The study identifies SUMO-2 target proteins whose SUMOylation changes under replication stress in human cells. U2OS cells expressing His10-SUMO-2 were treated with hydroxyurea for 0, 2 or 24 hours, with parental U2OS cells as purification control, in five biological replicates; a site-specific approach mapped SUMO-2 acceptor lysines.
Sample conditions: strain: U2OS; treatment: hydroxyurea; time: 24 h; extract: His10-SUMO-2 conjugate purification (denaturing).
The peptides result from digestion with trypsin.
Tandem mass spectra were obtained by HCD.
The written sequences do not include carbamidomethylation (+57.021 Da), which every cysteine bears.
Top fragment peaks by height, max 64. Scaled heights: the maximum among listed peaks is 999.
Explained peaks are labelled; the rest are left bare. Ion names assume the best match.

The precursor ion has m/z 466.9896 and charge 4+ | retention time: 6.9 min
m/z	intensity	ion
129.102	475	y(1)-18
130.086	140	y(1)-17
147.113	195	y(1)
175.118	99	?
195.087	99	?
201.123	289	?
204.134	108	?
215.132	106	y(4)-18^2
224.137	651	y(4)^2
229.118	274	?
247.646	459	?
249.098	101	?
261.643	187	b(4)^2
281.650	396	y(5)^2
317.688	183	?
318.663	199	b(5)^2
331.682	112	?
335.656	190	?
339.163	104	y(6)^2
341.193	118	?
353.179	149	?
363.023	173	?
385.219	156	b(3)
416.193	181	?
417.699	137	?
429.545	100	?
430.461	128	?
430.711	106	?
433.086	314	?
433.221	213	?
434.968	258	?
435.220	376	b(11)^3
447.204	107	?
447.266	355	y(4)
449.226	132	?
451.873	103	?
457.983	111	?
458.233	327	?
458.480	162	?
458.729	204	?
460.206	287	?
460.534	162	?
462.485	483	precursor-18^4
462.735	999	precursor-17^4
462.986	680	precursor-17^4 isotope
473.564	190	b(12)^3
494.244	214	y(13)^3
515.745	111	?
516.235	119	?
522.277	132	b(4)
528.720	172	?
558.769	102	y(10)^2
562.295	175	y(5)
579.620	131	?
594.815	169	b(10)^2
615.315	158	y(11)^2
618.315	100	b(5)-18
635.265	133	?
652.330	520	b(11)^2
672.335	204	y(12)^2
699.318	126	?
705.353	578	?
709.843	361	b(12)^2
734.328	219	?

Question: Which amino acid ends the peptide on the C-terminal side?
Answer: Lysine (K).

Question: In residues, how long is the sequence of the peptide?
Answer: It has 16 residues.

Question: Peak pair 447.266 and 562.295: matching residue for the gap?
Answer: The distance between the peaks is 115.029, which fits the residue mass of aspartate (D), 115.027.

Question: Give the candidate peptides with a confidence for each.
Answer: LRDHNIRPGEDDGSRK
Confidence: 99%

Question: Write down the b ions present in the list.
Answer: b3, b4, b5, b10, b11 and b12.

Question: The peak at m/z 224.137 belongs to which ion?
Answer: For m/z 224.137, the assignment is y(4)^2: the last 4 residues (GSRK), charge 2+.

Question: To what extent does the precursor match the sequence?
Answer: We calculate m/z 466.9898, so the error is -0.4 ppm.

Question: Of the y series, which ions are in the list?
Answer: y1, y4, y5, y6, y10, y11, y12 and y13.